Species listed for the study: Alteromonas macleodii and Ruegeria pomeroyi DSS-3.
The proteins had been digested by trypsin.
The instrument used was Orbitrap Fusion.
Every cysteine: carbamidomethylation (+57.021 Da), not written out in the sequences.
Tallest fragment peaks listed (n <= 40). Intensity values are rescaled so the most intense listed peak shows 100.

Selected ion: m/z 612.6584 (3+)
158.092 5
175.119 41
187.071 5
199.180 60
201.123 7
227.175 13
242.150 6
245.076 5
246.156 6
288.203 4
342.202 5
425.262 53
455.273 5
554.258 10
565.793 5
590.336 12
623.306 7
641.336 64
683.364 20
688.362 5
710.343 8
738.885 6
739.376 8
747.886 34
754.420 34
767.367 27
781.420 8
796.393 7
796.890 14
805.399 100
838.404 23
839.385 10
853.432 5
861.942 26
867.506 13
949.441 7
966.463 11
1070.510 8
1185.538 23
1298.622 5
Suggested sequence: IIDEGELREQLDHIR
Estimated confidence: medium, 65%
Runners-up: LIDEGELREQLDHIR - very low, 35%
Leucine and isoleucine cannot be told apart here.
Precursor neutral mass: 1834.953 Da
Fragment ions under the best match: 175.119 -> y1, 288.203 -> y2, 425.262 -> y3, 590.336 -> y9++, 683.364 -> y11++, 747.886 -> y12++, 805.399 -> y13++, 861.942 -> y14++, 227.175 -> b2, 342.202 -> b3, 158.092 -> y1-NH3, 738.885 -> y12-H2O++, 739.376 -> y12-NH3++, 796.393 -> y13-H2O++, 796.890 -> y13-NH3++, 853.432 -> y14-NH3++, 199.180 -> a2, 187.071 -> int EG, 242.150 -> int QL, 245.076 -> int DE
Probably co-isolated: RAGAVADILQAGGVTYDR [z=3] - 455.273 -> b5, 554.258 -> y4, 641.336 -> b7, 710.343 -> y6, 754.420 -> b8, 767.367 -> y7, 838.404 -> y8, 867.506 -> b9, 966.463 -> y9